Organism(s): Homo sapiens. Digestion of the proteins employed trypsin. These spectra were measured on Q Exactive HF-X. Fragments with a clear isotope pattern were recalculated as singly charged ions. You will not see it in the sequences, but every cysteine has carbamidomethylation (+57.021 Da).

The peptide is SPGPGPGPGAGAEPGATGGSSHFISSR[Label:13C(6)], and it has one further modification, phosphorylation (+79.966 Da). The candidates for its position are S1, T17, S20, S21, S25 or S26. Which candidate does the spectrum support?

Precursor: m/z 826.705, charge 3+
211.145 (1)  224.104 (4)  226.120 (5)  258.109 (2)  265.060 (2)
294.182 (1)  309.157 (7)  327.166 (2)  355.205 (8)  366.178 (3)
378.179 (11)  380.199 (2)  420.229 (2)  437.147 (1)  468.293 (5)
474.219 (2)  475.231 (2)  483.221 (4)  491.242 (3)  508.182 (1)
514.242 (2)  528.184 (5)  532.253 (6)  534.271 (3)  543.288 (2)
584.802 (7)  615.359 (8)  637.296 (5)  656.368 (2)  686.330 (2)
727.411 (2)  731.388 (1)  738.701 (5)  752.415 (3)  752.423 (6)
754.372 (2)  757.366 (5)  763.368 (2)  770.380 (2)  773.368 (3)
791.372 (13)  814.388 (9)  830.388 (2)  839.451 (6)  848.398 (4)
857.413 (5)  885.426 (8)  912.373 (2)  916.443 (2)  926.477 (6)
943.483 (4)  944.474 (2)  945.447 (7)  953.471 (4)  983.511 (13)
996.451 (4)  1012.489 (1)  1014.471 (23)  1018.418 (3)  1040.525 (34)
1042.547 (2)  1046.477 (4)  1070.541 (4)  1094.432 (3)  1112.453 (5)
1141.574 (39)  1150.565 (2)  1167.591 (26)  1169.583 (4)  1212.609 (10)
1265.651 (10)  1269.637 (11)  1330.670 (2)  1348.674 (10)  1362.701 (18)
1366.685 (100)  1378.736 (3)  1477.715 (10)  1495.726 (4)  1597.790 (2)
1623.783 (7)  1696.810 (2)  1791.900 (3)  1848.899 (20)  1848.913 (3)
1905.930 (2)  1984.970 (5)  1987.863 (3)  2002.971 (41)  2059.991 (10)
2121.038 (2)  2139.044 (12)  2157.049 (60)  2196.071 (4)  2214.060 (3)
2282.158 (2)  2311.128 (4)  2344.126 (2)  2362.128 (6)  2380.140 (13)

The modification is located at S1, i.e. S[Phospho]PGPGPGPGAGAEPGATGGSSHFISSR[Label:13C(6)]. The signal assigned to y14 at 1366.685, y22 at 2002.971 and y24 at 2157.049 is compatible with S1 and not with T17. Compatible with y14 at 1366.685, y22 at 2002.971 and y24 at 2157.049: S1. Not compatible: S20. Checked against y14 at 1366.685, y22 at 2002.971 and y24 at 2157.049: S1 fits, no fit for S21.

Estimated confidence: 0.90
Fragment ions:
355.205 → y3
468.293 → y4
615.359 → y5
752.415 → y6
839.451 → y7
420.229 → y7²⁺
926.477 → y8
983.511 → y9
1040.525 → y10
1141.574 → y11
1212.609 → y12
1269.637 → y13
1366.685 → y14
1495.726 → y15
1623.783 → y17
1848.899 → y20
1905.930 → y21
953.471 → y21²⁺
2002.971 → y22
2059.991 → y23
2157.049 → y24
2214.060 → y25
738.701 → y25³⁺
2311.128 → y26
265.060 → b2
912.373 → b11
1112.453 → b13
1348.674 → y14-H2O
1477.715 → y15-H2O
916.443 → y20-NH3²⁺
1984.970 → y22-H2O
2139.044 → y24-H2O
2196.071 → y25-H2O
224.104 → b3-H3PO4
378.179 → b5-H3PO4
475.231 → b6-H3PO4
532.253 → b7-H3PO4
686.330 → b9-H3PO4
757.366 → b10-H3PO4
814.388 → b11-H3PO4
885.426 → b12-H3PO4
1014.471 → b13-H3PO4
1094.432 → b13-H2O
226.120 → PGA internal
258.109 → GAE internal
309.157 → PGPG internal
327.166 → PGAT internal
483.221 → PGAGAE internal